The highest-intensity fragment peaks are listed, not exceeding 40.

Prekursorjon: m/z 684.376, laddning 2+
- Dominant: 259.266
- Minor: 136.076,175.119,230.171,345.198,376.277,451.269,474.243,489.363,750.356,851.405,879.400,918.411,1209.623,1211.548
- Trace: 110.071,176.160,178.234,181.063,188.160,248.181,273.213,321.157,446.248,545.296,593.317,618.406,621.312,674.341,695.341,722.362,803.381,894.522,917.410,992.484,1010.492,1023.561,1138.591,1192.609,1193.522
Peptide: [+229.1629]-EDFEEIK[+229.1629] [75%]; else [+229.1629]-DEFEEIK[+229.1629] [20%]
Peak identities under the best match: 230.171 (cleaved tag), 879.400 (b5), 750.356 (b4), 376.277 (y1), 474.243 (b2), 851.405 (a5), 489.363 (y2), 621.312 (b3), 618.406 (y3), 446.248 (a2), 722.362 (a4), 992.484 (b6), 894.522 (y5), 593.317 (a3)
Looks chimeric with: [+229.1629]-WEEEDIYR (2+, m/z 684.83): 175.119 (y1), 451.269 (y3), 545.296 (b2), 674.341 (b3), 695.341 (y5), 803.381 (b4), 918.411 (b5)

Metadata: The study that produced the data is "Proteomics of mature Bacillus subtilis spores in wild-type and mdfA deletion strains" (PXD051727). Sample organism: Bacillus subtilis PY79. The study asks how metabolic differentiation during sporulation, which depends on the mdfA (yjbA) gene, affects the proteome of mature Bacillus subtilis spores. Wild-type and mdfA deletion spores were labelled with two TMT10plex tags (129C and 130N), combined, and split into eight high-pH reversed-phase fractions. Sample details: strain: PY79; material: mature spores; extract: high pH reversed-phase peptide fraction; fraction: 1. Digestion enzyme: trypsin. Acquired on Orbitrap Fusion.